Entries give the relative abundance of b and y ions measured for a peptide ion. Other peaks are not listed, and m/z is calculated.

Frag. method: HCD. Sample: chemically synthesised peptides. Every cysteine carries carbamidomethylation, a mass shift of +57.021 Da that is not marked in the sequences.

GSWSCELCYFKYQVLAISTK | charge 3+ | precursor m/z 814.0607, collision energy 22
145.061 4 b2
147.113 3 y1
248.160 2 y2
331.140 7 b3
335.193 11 y3
418.172 11 b4
430.266 2 y8^2+
448.277 5 y4
511.798 2 y9^2+
519.314 9 y5
575.845 19 y10^2+
578.203 3 b5
632.398 24 y6
649.379 11 y11^2+
707.245 3 b6
730.911 16 y12^2+
731.466 14 y7
791.329 4 b12^2+
810.926 30 y13^2+
820.329 7 b7
855.358 12 b13^2+
859.525 7 y8
867.468 16 y14^2+
904.892 14 b14^2+
931.990 22 y15^2+
961.434 4 b15^2+
980.360 2 b8
996.953 6 b16^2+
1012.005 45 y16^2+
1022.588 10 y9
1053.495 4 b17^2+
1055.521 100 y17^2+
1143.423 2 b9
1148.561 12 y18^2+
1290.492 4 b10

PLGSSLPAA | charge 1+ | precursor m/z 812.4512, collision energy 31
211.144 50 b2
258.145 100 y3
268.166 53 b3
355.198 74 b4
371.229 28 y4
442.230 65 b5
555.314 68 b6
652.366 10 b7

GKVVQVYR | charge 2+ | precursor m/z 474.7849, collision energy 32
175.119 21 y1
186.124 53 b2
285.192 26 b3
338.182 7 y2
384.261 5 b4
437.251 14 y3
446.274 7 y7^2+
565.309 43 y4
664.378 99 y5
763.446 100 y6

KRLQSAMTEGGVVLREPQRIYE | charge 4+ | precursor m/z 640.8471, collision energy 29
148.060 14 y1
263.677 1 b4^2+
307.193 1 b5^2+
311.124 1 y2
342.711 13 b6^2+
408.231 11 b7^2+
458.755 6 b8^2+
523.277 11 b9^2+
526.346 6 b4
551.787 2 b10^2+
580.309 4 y4
582.644 2 y15^3+
602.328 8 y9^2+
613.378 2 b5
626.324 2 y16^3+
629.832 2 b12^2+
651.862 18 y10^2+
684.415 16 b6
701.396 5 y11^2+
729.907 18 y12^2+
758.418 100 y13^2+
805.420 7 y6
811.429 4 y21^3+
815.456 14 b7
822.939 51 y14^2+
873.463 57 y15^2+
916.503 4 b8
938.983 18 y16^2+
974.501 1 y17^2+

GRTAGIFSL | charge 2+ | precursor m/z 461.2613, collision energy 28
132.102 36 y1
219.134 73 y2
352.198 3 b7^2+
366.202 7 y3
395.714 5 b8^2+
443.236 8 b5
556.320 81 b6
703.389 100 b7
790.421 41 b8

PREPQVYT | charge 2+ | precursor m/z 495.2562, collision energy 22
120.066 14 y1
254.161 2 b2
283.129 42 y2
304.661 12 b5^2+
354.195 41 b6^2+
382.197 2 y3
383.204 3 b3
435.727 47 b7^2+
607.309 1 y5
608.315 22 b5
707.383 100 b6
870.447 23 b7

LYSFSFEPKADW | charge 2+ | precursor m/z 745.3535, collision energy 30
205.097 18 y1
277.155 47 b2
320.124 6 y2
364.187 22 b3
391.161 1 y3
519.256 6 y4
598.287 11 b5
616.309 100 y5
745.356 14 b6
874.398 1 b7
892.420 14 y7
979.452 26 y8
1126.520 13 y9
1170.583 1 b10
1213.552 33 y10
1285.610 4 b11
1376.616 4 y11

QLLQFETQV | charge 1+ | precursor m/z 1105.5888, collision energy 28
242.150 100 b2
246.145 16 y2
347.193 26 y3
355.234 90 b3
476.235 6 y4
483.293 56 b4
623.304 21 y5
630.361 43 b5
751.362 25 y6
759.404 45 b6
860.451 32 b7
864.446 11 y7
988.510 24 b8

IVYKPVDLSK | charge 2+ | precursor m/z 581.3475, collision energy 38
147.113 23 y1
213.160 24 b2
234.145 23 y2
329.692 3 y6^2+
347.229 13 y3
376.223 2 b3
393.740 3 y7^2+
462.256 18 y4
561.324 6 y5
658.377 100 y6
786.472 17 y7
815.466 5 b7
949.535 22 y8
1048.604 3 y9

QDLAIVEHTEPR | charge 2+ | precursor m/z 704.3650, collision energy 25
244.093 21 b2
272.172 83 y2
357.177 33 b3
401.214 5 y3
428.214 37 b4
490.762 6 y8^2+
502.262 7 y4
526.280 17 y9^2+
541.298 19 b5
582.822 37 y10^2+
639.321 33 y5
768.363 54 y6
867.432 100 y7
980.516 62 y8
1051.553 48 y9
1136.558 30 b10
1164.637 18 y10

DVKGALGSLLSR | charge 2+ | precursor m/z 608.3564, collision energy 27
175.119 2 y1
215.103 3 b2
262.151 3 y2
343.198 3 b3
375.235 2 y3
400.219 6 b4
471.256 9 b5
488.319 2 y4
501.309 100 y10^2+
550.843 49 y11^2+
575.351 5 y5
584.340 10 b6
632.373 31 y6
641.362 1 b7
745.457 19 y7
816.494 11 y8
873.515 64 y9
1001.610 7 y10

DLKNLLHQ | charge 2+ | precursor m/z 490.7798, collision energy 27
147.076 50 y1
229.118 100 b2
284.135 25 y2
357.213 3 b3
376.724 40 y6^2+
397.219 5 y3
417.745 47 b7^2+
433.266 65 y7^2+
471.256 5 b4
510.303 6 y4
584.340 7 b5
624.346 38 y5
697.424 16 b6
752.441 27 y6
834.483 15 b7

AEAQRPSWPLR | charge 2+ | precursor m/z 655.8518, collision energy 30
175.119 59 y1
201.087 17 b2
272.124 3 b3
385.256 14 y3
400.183 2 b4
456.264 1 y7^2+
463.728 2 b8^2+
512.254 7 b9^2+
555.812 100 y9^2+
571.335 2 y4
620.333 2 y10^2+
740.369 3 b7
755.420 59 y6
926.448 27 b8
1136.585 37 b10